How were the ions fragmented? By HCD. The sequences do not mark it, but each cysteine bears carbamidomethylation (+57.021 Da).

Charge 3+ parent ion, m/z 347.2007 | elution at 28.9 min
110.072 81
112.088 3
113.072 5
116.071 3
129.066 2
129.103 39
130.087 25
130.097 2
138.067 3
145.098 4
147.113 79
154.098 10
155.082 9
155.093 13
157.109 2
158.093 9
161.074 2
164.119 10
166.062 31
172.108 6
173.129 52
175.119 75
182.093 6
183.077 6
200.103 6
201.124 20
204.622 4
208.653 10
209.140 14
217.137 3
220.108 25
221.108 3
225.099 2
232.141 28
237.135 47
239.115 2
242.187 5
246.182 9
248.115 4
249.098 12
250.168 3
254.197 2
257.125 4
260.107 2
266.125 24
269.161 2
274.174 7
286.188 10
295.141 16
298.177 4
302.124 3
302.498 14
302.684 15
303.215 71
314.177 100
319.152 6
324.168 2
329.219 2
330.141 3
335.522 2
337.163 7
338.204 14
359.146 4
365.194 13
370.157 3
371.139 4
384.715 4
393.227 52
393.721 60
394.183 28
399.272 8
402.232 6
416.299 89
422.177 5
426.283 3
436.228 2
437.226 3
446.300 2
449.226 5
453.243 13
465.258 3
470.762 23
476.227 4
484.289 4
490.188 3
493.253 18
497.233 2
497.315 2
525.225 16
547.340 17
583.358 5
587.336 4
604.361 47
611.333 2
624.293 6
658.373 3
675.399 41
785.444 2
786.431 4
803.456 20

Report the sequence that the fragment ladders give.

Precursor: m/z 347.2007; charge: 3+; neutral mass: 1038.580 Da.

From the C-terminus, the y series, with water plus one proton (19.018) as its origin:
y1 175.119: +156.101 = R
y2 303.215: +128.096 = K
y3 416.299: +113.084 = L/I
y4 547.340: +131.041 = M
y5 604.361: +57.021 = G
y6 675.399: +71.038 = A
y7 803.456: +128.057 = Q
MH+ exceeds the last y ion by 236.13, corresponding to a gap that could be H + V

Stepping through the b ions from the N-terminus, beginning from a proton (1.007):
b2 237.135: +236.128 = a gap that could be H + V
b3 365.194: +128.059 = Q
b4 436.228: +71.034 = A
b5 493.253: +57.025 = G
b6 624.293: +131.040 = M
From the last b ion to the whole peptide (MH+ - H2O): 397.28 = a stretch that the mass alone does not identify

What the steps support is <gap 236.128>QAGMLKR; they leave the rest open. Mass does not tell L from I, so L stands for either.

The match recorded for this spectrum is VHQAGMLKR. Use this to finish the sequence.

VH accounts for the 236.128 gap (calc. 236.127).
Its calculated mass is 1038.576 Da, and the precursor gives 1038.580.

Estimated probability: 99%
Ion assignments:
* 175.119 = y1
* 303.215 = y2
* 416.299 = y3
* 208.653 = y3^2
* 547.340 = y4
* 274.174 = y4^2
* 604.361 = y5
* 302.684 = y5^2
* 675.399 = y6
* 338.204 = y6^2
* 803.456 = y7
* 402.232 = y7^2
* 470.762 = y8^2
* 314.177 = y8^3
* 237.135 = b2
* 365.194 = b3
* 436.228 = b4
* 493.253 = b5
* 624.293 = b6
* 157.109 = y1-18
* 158.093 = y1-17
* 286.188 = y2-17
* 399.272 = y3-17
* 587.336 = y5-17
* 658.373 = y6-17
* 786.431 = y7-17
* 393.721 = y7-17^2
* 476.227 = b5-17
* 209.140 = a2
* 465.258 = a5
* 129.066 = internal AG
* 172.108 = internal QA-28
* 200.103 = internal QA
* 242.187 = internal LK
* 257.125 = internal QAG
* 260.107 = internal AGM
* 266.125 = internal HQ
* 337.163 = internal HQA
* 394.183 = internal HQAG
* 110.072 = imm H
* 112.088 = imm R-17